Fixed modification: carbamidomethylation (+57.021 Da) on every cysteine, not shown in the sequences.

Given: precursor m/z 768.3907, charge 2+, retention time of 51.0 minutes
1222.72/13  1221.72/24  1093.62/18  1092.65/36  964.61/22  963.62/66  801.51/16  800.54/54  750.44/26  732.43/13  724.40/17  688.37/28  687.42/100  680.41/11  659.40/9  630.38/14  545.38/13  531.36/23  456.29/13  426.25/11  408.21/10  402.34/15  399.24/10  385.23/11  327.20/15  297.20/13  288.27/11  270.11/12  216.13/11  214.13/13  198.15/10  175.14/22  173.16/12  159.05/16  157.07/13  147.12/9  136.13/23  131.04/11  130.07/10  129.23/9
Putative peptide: VGGTEEYLGVENLR
Confidence in the match: 0.99
Mods: none; Chemical formula: C66H106N18O24; Monoisotopic mass: 1534.7627 Da; Protein: Acetyl-CoA carboxylase, putative (Tb08.10K10.720, Q57YR7); Residues: 1638-1651; Termini: one end was not made by the enzyme
Peak annotations: 129.23 = a(2); 136.13 = imm Y; 157.07 = b(2); 175.14 = y(1); 214.13 = b(3); 288.27 = y(2); 297.20 = b(4)-18; 385.23 = y(3)-17; 402.34 = y(3); 426.25 = b(5)-18; 531.36 = y(4); 545.38 = a(6); 630.38 = y(5); 687.42 = y(6); 688.37 = y(6) isotope; 800.54 = y(7); 801.51 = y(7) isotope; 963.62 = y(8); 964.61 = y(8) isotope; 1092.65 = y(9); 1093.62 = y(9) isotope; 1221.72 = y(10); 1222.72 = y(10) isotope

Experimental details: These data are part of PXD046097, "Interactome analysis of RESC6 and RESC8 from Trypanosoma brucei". Source organism: Trypanosoma brucei. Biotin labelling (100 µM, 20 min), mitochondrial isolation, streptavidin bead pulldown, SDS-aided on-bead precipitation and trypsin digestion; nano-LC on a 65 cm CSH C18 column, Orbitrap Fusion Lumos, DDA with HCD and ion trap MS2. Sample details: strain: procyclic form 29-13; material: mitochondrial extract; extract: streptavidin pulldown of biotinylated proteins; genotype: RESC8-TurboID, RESC14 RNAi. Proteins were digested with trypsin. Mass spectrometer: Orbitrap Fusion Lumos. Fragmentation method: HCD. MS2 resolution: low (0.5 m/z tolerance).